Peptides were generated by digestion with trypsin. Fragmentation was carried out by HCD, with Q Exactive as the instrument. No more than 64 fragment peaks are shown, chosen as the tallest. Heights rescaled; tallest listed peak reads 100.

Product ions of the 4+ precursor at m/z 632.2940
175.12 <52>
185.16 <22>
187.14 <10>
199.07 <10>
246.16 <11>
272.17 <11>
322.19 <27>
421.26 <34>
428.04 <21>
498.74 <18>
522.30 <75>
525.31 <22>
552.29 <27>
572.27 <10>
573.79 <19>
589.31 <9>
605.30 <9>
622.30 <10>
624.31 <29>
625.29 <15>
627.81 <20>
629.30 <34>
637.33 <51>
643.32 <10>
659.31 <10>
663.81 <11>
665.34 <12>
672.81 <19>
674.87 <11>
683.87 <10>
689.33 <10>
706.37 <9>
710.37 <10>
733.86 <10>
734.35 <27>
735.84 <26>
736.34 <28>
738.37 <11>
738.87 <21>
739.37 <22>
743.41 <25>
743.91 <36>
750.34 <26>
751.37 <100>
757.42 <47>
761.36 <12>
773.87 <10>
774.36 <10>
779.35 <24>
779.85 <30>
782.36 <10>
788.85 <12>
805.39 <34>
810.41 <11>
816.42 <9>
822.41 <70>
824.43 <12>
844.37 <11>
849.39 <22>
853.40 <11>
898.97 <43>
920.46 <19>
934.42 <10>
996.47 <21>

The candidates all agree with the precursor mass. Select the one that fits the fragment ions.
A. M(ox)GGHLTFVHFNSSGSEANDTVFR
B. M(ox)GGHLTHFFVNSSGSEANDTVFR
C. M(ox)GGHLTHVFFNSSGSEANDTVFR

Candidate C: M(ox)GGHLTHVFFNSSGSEANDTVFR. How many b and y ions does each candidate match? 12 for A, 11 for B and 14 for C.

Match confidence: high
Marked peaks:
751.37: y6+
522.30: y4+
822.41: y7+
175.12: y1+
637.33: y5+
629.30: b11++
421.26: y3+
805.39: y7-NH3+
779.85: b15-NH3++
736.34: b14-H2O++ 13C
322.19: y2+
734.35: y6-NH3+
735.84: b14-H2O++
750.34: b7+
779.35: b15-H2O++
849.39: b8+
996.47: b9+
672.81: b12++
498.74: b9++
844.37: b16-NH3++
663.81: b12-H2O++
934.42: y8-NH3+
572.27: b10++